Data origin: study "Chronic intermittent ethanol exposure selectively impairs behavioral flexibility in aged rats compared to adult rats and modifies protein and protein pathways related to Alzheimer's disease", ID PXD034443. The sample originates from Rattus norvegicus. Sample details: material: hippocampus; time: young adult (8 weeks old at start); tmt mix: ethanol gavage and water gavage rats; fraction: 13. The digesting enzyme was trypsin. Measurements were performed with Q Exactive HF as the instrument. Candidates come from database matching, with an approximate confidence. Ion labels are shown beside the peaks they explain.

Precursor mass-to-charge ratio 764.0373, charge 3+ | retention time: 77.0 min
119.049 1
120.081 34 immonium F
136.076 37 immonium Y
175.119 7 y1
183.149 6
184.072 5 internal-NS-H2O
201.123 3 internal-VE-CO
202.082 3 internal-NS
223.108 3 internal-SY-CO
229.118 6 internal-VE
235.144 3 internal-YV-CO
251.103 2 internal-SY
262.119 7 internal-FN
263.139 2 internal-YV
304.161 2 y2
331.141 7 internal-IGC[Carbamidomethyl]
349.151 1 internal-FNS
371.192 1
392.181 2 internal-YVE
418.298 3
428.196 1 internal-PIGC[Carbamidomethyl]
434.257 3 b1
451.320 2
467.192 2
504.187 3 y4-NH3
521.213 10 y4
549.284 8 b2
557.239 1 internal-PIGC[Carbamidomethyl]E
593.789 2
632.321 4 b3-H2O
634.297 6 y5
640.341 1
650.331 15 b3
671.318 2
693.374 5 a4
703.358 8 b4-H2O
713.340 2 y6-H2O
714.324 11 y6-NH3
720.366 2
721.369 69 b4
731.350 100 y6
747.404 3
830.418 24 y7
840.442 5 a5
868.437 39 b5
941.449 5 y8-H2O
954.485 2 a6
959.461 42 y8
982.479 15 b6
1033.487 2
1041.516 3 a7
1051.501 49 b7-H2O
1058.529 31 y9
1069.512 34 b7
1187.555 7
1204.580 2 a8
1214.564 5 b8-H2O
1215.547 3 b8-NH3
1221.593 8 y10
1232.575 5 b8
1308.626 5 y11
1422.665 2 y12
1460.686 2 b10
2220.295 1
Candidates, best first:
#1 [TMTpro]-EDTAFNSYVEVPIGC[Carbamidomethyl]ER [99%]
PTMs: a TMTpro tag on the N-terminus and carbamidomethylation on C15; Molecular formula: C93[13C]7H153N23[15N]2O34S; Precursor mass error: -0.3 ppm; Backbone bonds with an ion: 15 of 16; Source protein: Plexin-A4 (Plxna4, D3ZES7); Protein positions: 285-301; Measured neutral mass: 2289.090 Da